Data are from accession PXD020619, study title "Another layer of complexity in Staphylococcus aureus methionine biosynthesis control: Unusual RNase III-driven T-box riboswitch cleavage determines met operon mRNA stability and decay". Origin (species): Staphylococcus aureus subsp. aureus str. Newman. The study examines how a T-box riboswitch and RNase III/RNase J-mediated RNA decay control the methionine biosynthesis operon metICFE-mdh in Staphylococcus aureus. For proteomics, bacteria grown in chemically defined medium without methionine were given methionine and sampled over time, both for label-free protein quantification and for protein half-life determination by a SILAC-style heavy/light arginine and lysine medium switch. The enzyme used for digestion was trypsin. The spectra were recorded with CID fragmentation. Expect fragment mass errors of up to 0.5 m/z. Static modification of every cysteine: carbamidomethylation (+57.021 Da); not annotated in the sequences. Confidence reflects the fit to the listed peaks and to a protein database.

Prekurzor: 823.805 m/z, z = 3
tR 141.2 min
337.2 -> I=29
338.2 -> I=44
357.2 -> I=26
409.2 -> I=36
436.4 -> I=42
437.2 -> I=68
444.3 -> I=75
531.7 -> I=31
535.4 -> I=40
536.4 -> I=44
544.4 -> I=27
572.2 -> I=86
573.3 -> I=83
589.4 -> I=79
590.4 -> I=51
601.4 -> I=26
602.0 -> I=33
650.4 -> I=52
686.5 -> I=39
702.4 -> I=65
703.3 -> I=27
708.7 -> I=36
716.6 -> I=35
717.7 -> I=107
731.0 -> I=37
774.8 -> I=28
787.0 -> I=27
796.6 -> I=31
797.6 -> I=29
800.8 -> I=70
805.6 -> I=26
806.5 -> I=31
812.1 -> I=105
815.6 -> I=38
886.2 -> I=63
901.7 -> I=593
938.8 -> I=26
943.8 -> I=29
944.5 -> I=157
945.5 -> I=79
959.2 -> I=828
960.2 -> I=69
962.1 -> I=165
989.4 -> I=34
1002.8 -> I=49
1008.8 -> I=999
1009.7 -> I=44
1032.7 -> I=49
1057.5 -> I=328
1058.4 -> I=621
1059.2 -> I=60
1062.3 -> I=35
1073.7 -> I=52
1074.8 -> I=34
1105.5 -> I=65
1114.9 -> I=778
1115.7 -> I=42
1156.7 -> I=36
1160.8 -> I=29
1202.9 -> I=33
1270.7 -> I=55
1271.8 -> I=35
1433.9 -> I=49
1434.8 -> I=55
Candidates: {"QIIVVDPMLATGASAIEAITSLKK": "fairly confident, 90%"}
PTMs: none; Formula: C110H193N27O34S; Monoisotopic mass: 2468.3924 Da; Source protein: Uracil phosphoribosyltransferase (upp, A6QIV6); Residues: 126-149; Species: Staphylococcus aureus; Measured neutral mass: 2468.393 Da
Ion assignments:
- 1008.8: y20^2
- 959.2: y19^2
- 1114.9: y22^2
- 1058.4: y21^2
- 901.7: y18^2
- 437.2: b4-NH3
- 650.4: b6-H2O
- 1073.7: y10
- 1002.8: y9
- 536.4: b5-NH3
- 338.2: b3-NH3
- 535.4: b5-H2O
- 731.0: y15^2
- 1074.8: y10 M+1
- 1160.8: y11